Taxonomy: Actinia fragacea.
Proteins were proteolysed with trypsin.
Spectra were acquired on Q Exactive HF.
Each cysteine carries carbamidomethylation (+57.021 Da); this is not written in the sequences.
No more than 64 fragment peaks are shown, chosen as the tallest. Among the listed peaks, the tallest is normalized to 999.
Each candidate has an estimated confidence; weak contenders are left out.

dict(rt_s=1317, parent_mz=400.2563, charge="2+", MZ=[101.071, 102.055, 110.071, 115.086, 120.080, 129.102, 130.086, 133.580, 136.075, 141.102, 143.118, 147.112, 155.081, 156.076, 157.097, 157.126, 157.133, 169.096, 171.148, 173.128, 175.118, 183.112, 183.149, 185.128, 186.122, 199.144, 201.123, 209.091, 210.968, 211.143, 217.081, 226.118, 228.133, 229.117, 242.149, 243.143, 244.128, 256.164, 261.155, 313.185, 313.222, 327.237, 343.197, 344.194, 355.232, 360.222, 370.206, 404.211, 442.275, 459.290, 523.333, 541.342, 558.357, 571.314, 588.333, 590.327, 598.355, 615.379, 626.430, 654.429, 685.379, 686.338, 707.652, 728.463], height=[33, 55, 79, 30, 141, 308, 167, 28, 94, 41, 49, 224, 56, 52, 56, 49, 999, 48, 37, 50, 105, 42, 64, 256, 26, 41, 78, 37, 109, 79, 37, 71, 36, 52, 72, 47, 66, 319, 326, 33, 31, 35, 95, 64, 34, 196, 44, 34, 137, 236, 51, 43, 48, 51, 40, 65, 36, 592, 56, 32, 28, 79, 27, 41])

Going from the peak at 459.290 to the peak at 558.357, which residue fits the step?
A residue mass of 99.068, that of valine (V), matches the observed gap of 99.067.

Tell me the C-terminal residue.
Lysine, symbol K.

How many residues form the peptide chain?
Number of residues: 8.

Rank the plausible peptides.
{"ALGVVVNK": 0.99}

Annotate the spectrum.
* 129.102 = y1-H2O
* 130.086 = y1-NH3
* 147.112 = y1
* 157.097 = int. GV
* 157.133 = a2
* 171.148 = int. VV-CO
* 185.128 = b2
* 199.144 = int. VV
* 242.149 = b3
* 243.143 = y2-H2O
* 244.128 = y2-NH3
* 256.164 = int. GVV
* 261.155 = y2
* 313.185 = int. VVN
* 343.197 = y3-NH3
* 355.232 = int. GVVV
* 360.222 = y3
* 459.290 = y4
* 558.357 = y5
* 598.355 = y6-NH3
* 615.379 = y6
* 728.463 = y7

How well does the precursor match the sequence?
Using the theoretical m/z of 400.2554, one obtains an error of +2.1 ppm.